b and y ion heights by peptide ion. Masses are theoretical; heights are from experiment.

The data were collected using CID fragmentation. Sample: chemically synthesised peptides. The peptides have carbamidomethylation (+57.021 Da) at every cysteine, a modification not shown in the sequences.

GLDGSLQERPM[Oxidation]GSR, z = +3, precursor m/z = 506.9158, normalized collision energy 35
160.090 1 y_3(2+)
171.113 5 b_2
175.119 1 y_1
233.608 1 y_4(2+)
262.151 2 y_2
282.134 1 y_5(2+)
286.140 1 b_3
319.172 1 y_3
343.161 16 b_4
360.185 3 y_6(2+)
424.706 10 y_7(2+)
430.193 1 b_5
466.208 1 y_4
527.270 1 b_10(2+)
543.277 1 b_6
545.277 1 y_9(2+)
563.261 2 y_5
588.793 1 y_10(2+)
629.298 3 b_12(2+)
671.336 1 b_7
672.814 1 b_13(2+)
674.817 100 y_12(2+)
719.362 1 y_6
731.359 1 y_13(2+)
800.378 1 b_8
848.404 1 y_7
956.480 1 b_9
976.463 1 y_8
1053.532 1 b_10
1176.579 1 y_10

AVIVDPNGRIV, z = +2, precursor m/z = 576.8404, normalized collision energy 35
171.113 4 b_2
231.170 4 y_2
284.197 40 b_3
328.198 15 y_6(2+)
383.265 29 b_4
385.711 4 y_7(2+)
387.271 1 y_3
435.246 4 y_8(2+)
444.293 3 y_4
461.759 16 b_9(2+)
491.788 88 y_9(2+)
498.292 44 b_5
518.301 53 b_10(2+)
541.322 1 y_10(2+)
558.336 3 y_5
595.345 1 b_6
655.389 98 y_6
709.388 2 b_7
766.409 1 b_8
770.416 100 y_7
869.484 61 y_8
922.510 18 b_9
982.568 17 y_9
1035.595 4 b_10

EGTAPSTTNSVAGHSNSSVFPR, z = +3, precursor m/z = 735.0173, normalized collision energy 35
272.172 1 y_2
288.119 1 b_3
359.156 2 b_4
403.711 1 y_7(2+)
419.240 1 y_3
456.209 1 b_5
515.757 1 y_9(2+)
518.309 1 y_4
543.241 1 b_6
544.268 2 y_10(2+)
579.786 3 y_11(2+)
605.341 1 y_5
629.320 1 y_12(2+)
644.289 1 b_7
655.802 1 b_14(2+)
692.373 1 y_6
699.318 1 b_15(2+)
729.858 1 y_14(2+)
756.340 1 b_16(2+)
780.382 6 y_15(2+)
799.856 1 b_17(2+)
806.416 1 y_7
830.906 6 y_16(2+)
843.372 1 b_18(2+)
859.379 1 b_9
874.422 6 y_17(2+)
893.448 1 y_8
922.948 100 y_18(2+)
958.466 6 y_19(2+)
966.440 1 b_20(2+)
1008.990 1 y_20(2+)
1030.506 1 y_9
1045.480 1 b_11
1087.528 1 y_10
1158.565 1 y_11
1173.538 1 b_13
1344.666 1 y_13
1784.805 1 b_19

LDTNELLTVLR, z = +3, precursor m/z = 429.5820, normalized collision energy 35
175.119 8 y_1
194.139 1 y_3(2+)
229.118 100 b_2
244.663 8 y_4(2+)
288.203 15 y_2
301.205 11 y_5(2+)
330.166 7 b_3
387.271 10 y_3
422.269 1 y_7(2+)
444.209 4 b_4
479.290 1 y_8(2+)
488.319 24 y_4
529.814 9 y_9(2+)
573.251 56 b_5
587.327 4 y_10(2+)
601.403 11 y_5
686.336 15 b_6
714.487 1 y_6
799.420 3 b_7
843.530 1 y_7
900.467 1 b_8
999.536 1 b_9

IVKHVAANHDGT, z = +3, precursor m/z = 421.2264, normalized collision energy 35
120.066 1 y_1
171.131 2 b_3(2+)
177.087 1 y_2
213.160 13 b_2
215.090 1 y_4(2+)
239.660 3 b_4(2+)
272.112 1 y_5(2+)
289.195 16 b_5(2+)
292.114 1 y_3
307.630 2 y_6(2+)
324.713 20 b_6(2+)
341.255 3 b_3
343.149 22 y_7(2+)
360.232 3 b_7(2+)
392.683 14 y_8(2+)
417.253 1 b_8(2+)
429.173 3 y_4
461.212 26 y_9(2+)
478.314 11 b_4
485.783 13 b_9(2+)
525.260 100 y_10(2+)
543.216 27 y_5
543.296 27 b_10(2+)
571.807 14 b_11(2+)
574.794 36 y_11(2+)
577.382 4 b_5
614.253 26 y_6
648.419 1 b_6
685.290 23 y_7
719.456 1 b_7
784.358 3 y_8
833.499 1 b_8
921.417 4 y_9

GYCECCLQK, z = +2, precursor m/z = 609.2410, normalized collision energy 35
221.092 3 b_2
275.171 4 y_2
381.123 12 b_3
388.255 4 y_3
419.183 3 y_6(2+)
499.199 100 y_7(2+)
510.165 7 b_4
548.286 9 y_4
580.730 2 y_8(2+)
670.196 5 b_5
708.317 22 y_5
830.227 3 b_6
837.359 30 y_6
943.311 11 b_7
997.390 15 y_7
1071.369 25 b_8

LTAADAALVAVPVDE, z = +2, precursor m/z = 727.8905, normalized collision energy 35
215.139 1 b_2
263.087 3 y_2
286.176 1 b_3
357.213 1 b_4
362.156 1 y_3
459.209 100 y_4
472.240 1 b_5
543.277 1 b_6
558.277 25 y_5
614.314 10 b_7
629.314 61 y_6
826.467 76 b_9
841.467 7 y_8
897.504 27 b_10
912.504 3 y_9
983.541 2 y_10
996.572 83 b_11
1093.625 1 b_12
1098.568 1 y_11
1169.605 1 y_12
1192.694 3 b_13
1240.642 1 y_13
1307.721 2 b_14
1341.690 1 y_14

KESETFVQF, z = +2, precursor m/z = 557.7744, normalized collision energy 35
166.086 15 y_1
258.145 2 b_2
294.145 38 y_2
345.177 2 b_3
361.671 2 b_6(2+)
393.213 17 y_3
411.206 19 b_7(2+)
474.219 17 b_4
475.235 69 b_8(2+)
540.282 40 y_4
575.267 15 b_5
641.329 9 y_5
722.336 36 b_6
770.372 2 y_6
821.404 100 b_7
857.404 2 y_7
949.463 86 b_8
986.447 1 y_8

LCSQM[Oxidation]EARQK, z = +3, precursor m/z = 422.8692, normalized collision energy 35
138.089 1 y_2(2+)
147.113 2 y_1
216.140 1 y_3(2+)
251.658 4 y_4(2+)
274.122 19 b_2
275.171 5 y_2
316.180 1 y_5(2+)
361.154 7 b_3
389.697 2 y_6(2+)
431.272 1 y_3
453.727 4 y_7(2+)
489.213 8 b_4
496.718 8 b_8(2+)
497.243 100 y_8(2+)
502.310 6 y_4
560.747 2 b_9(2+)
577.258 67 y_9(2+)
631.352 1 y_5
636.248 1 b_5
765.291 2 b_6
836.328 1 b_7
992.429 1 b_8

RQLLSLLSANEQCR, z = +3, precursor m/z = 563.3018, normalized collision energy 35
175.119 3 y_1
232.108 1 y_3(2+)
256.171 1 b_4(2+)
285.167 1 b_2
299.687 2 b_5(2+)
335.150 16 y_2
353.650 5 y_5(2+)
356.229 6 b_6(2+)
389.169 8 y_6(2+)
398.251 8 b_3
412.771 27 b_7(2+)
432.685 20 y_7(2+)
456.287 35 b_8(2+)
463.208 22 y_3
489.227 7 y_8(2+)
491.806 14 b_9(2+)
511.335 3 b_4
548.827 13 b_10(2+)
589.285 1 y_10(2+)
592.251 100 y_4
598.367 5 b_5
613.349 34 b_11(2+)
677.378 8 b_12(2+)
702.369 1 y_12(2+)
706.294 38 y_5
711.451 25 b_6
757.393 20 b_13(2+)
766.398 1 y_13(2+)
777.331 10 y_6
824.535 19 b_7
864.363 23 y_7
911.567 5 b_8
977.447 1 y_8
982.604 3 b_9
1090.531 1 y_9
1096.647 1 b_10
1225.690 1 b_11

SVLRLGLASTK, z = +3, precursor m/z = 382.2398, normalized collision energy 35
147.113 1 y_1
187.108 8 b_2
203.618 1 y_4(2+)
228.650 1 b_4(2+)
248.160 1 y_2
260.160 1 y_5(2+)
285.192 1 b_5(2+)
288.671 1 y_6(2+)
300.192 1 b_3
313.703 1 b_6(2+)
335.193 1 y_3
345.213 1 y_7(2+)
370.245 2 b_7(2+)
406.230 2 y_4
423.264 2 y_8(2+)
456.293 1 b_4
479.806 100 y_9(2+)
499.803 1 b_10(2+)
519.314 1 y_5
529.340 1 y_10(2+)
569.377 1 b_5
576.335 1 y_6
626.398 1 b_6
689.419 1 y_7
739.482 1 b_7

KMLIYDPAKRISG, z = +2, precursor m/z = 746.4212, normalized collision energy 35
260.143 1 b_2
276.155 1 y_3
316.198 1 y_6(2+)
364.724 2 y_7(2+)
373.227 3 b_3
422.238 1 y_8(2+)
431.231 1 b_7(2+)
432.257 4 y_4
486.311 9 b_4
503.769 3 y_9(2+)
530.797 1 b_9(2+)
560.311 5 y_10(2+)
560.352 5 y_5
608.847 5 b_10(2+)
616.854 20 y_11(2+)
631.389 2 y_6
649.374 6 b_5
665.389 7 b_11(2+)
682.374 30 y_12(2+)
708.905 11 b_12(2+)
728.441 100 y_7
764.401 35 b_6
843.468 14 y_8
861.454 1 b_7
932.491 2 b_8
1006.532 32 y_9
1060.586 2 b_9
1119.616 12 y_10
1216.687 1 b_10
1232.700 7 y_11
1363.740 2 y_12

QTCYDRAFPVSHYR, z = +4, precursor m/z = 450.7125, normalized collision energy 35
159.085 1 y_3(3+)
175.119 5 y_1
188.096 1 y_4(3+)
221.119 1 y_5(3+)
230.114 1 b_2
238.124 20 y_3(2+)
253.470 2 y_6(3+)
281.640 22 y_4(2+)
302.492 8 y_7(3+)
326.171 1 y_8(3+)
331.174 2 y_5(2+)
338.182 29 y_2
378.205 32 y_9(3+)
379.701 59 y_6(2+)
390.144 2 b_3
412.671 7 b_6(2+)
416.548 100 y_10(3+)
453.235 1 y_7(2+)
475.241 31 y_3
488.754 6 y_8(2+)
521.724 4 b_8(2+)
524.245 74 y_12(3+)
542.577 3 b_13(3+)
553.208 6 b_4
557.928 14 y_13(3+)
562.273 74 y_4
566.804 2 y_9(2+)
570.251 10 b_9(2+)
619.785 6 b_10(2+)
624.318 2 y_10(2+)
661.342 6 y_5
663.301 1 b_11(2+)
668.234 1 b_5
705.849 1 y_11(2+)
758.394 5 y_6
785.865 1 y_12(2+)
813.362 2 b_13(2+)
824.336 1 b_6
895.373 1 b_7
905.463 1 y_7
976.500 1 y_8
1042.441 1 b_8

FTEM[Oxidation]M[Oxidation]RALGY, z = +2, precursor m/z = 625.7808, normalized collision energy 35
182.081 5 y_1
239.103 30 y_2
249.123 8 b_2
290.166 1 y_5(2+)
352.187 13 y_3
378.166 4 b_3
414.673 7 b_6(2+)
423.224 4 y_4
437.202 1 y_7(2+)
450.191 34 b_7(2+)
501.723 17 y_8(2+)
506.733 100 b_8(2+)
525.201 7 b_4
535.244 59 b_9(2+)
552.247 16 y_9(2+)
579.325 13 y_5
672.237 3 b_5
726.360 14 y_6
828.338 11 b_6
873.396 20 y_7
899.375 43 b_7
1002.438 26 y_8
1012.459 49 b_8
1069.480 7 b_9
1103.486 3 y_9